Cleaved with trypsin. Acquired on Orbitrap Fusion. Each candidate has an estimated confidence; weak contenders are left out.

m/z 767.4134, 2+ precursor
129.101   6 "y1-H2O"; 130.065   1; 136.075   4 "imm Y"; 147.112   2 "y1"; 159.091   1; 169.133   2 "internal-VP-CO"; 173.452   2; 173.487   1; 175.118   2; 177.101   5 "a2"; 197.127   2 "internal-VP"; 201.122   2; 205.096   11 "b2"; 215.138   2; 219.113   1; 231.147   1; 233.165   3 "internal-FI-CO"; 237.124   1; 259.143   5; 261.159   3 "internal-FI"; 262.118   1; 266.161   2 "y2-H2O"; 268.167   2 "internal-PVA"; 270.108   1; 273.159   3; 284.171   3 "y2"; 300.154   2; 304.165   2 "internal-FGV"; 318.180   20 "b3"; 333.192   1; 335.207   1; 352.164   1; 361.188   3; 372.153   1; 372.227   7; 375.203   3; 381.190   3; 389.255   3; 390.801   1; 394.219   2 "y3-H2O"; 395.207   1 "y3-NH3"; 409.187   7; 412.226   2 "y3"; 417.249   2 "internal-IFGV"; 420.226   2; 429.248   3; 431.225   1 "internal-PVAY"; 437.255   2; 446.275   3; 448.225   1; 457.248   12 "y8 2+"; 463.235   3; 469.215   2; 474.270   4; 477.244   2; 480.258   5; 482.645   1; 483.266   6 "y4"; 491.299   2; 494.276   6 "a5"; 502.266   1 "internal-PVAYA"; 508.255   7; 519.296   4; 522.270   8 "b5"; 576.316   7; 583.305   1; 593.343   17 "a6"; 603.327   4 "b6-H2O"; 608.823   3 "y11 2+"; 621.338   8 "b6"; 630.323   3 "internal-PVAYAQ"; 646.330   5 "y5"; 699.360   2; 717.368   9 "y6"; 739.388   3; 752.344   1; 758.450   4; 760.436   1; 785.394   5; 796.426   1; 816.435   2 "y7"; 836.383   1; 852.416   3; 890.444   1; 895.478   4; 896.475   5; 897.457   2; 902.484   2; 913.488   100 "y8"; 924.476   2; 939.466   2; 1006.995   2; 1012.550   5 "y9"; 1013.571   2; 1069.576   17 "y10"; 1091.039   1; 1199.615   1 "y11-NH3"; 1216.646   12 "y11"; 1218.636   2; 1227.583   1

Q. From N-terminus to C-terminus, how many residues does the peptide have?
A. The peptide is 14 residues long.

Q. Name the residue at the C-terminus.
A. Lysine, written K.

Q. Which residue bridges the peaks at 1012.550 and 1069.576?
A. Observed 57.026, residue mass 57.021, matched to glycine (G).

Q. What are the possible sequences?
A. GFIFGVPVAYAQHK, 99%

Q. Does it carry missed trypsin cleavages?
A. None present.

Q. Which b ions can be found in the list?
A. b2, b3, b5 and b6.

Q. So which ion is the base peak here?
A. What appears at m/z 913.488 is y8, namely the last 8 residues (PVAYAQHK), charge 1+.